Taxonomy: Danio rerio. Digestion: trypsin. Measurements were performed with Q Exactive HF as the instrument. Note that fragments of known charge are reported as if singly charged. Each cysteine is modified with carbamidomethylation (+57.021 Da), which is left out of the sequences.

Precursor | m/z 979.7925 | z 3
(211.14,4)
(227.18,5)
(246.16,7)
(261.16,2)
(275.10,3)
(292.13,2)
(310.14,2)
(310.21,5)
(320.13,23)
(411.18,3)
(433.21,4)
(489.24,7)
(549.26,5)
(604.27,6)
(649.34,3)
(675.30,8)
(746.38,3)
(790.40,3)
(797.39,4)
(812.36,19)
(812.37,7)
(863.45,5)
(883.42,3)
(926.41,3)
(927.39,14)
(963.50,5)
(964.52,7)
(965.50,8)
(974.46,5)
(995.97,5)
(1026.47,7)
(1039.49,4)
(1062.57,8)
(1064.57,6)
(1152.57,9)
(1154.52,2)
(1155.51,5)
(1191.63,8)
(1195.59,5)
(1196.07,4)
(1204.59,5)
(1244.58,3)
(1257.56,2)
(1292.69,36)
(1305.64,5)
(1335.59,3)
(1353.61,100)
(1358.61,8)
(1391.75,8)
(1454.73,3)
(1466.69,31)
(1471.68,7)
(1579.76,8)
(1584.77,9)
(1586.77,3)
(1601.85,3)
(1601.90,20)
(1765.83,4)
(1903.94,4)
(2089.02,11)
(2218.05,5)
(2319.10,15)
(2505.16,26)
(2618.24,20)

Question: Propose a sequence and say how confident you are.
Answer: DGFLDATEVSHWILPTEVDHADNEAR - 99%

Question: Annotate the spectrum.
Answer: 246.16: y2+, 489.24: y4+, 604.27: y5+, 675.30: y6+, 812.37: y7+, 927.39: y8+, 1026.47: y9+, 1155.51: y10+, 1353.61: y12+, 1466.69: y13+, 1579.76: y14+, 790.40: y14++, 1765.83: y15+, 883.42: y15++, 2089.02: y18+, 2218.05: y19+, 2319.10: y20+, 1195.59: y21++, 2505.16: y22+, 2618.24: y23+, 320.13: b3+, 433.21: b4+, 1358.61: b12+, 1471.68: b13+, 1584.77: b14+, 1335.59: y12-H2O+, 1244.58: y22-NH3++, 1154.52: b11-H2O+, 292.13: a3+, 211.14: LP internal, 227.18: IL internal, 261.16: FL internal, 411.18: SHW internal